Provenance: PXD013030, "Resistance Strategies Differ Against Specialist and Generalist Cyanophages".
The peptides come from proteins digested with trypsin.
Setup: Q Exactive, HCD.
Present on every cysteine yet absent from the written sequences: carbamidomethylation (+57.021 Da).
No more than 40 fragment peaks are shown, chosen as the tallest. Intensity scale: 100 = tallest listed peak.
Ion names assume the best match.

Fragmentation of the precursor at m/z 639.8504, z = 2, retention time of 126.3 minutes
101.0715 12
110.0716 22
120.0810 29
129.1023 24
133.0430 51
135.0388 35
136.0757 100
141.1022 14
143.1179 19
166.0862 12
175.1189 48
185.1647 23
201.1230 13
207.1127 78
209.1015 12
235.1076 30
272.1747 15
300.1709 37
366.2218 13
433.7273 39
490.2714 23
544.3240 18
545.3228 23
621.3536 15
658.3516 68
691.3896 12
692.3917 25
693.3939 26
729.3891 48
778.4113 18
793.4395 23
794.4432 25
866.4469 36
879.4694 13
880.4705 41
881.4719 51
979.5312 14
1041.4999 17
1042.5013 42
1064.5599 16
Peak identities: 658.3516 y6 | 175.1189 y1 | 729.3891 y7 | 433.7273 y8^2 | 300.1709 b2 | 866.4469 y8 | 490.2714 y9^2 | 110.0716 immonium H | 272.1747 a2 | 621.3536 b5 | 979.5312 y9
Likeliest peptide: LWLHAPSVAER
Estimated confidence: very high
PTMs: none
Formula: C59H91N17O15
Monoisotopic mass: 1277.6881 Da
Precursor mass error: -1.4 ppm
Bond coverage: 5 of 10
Residues whose order the peaks leave open: L1-W2, P6-E10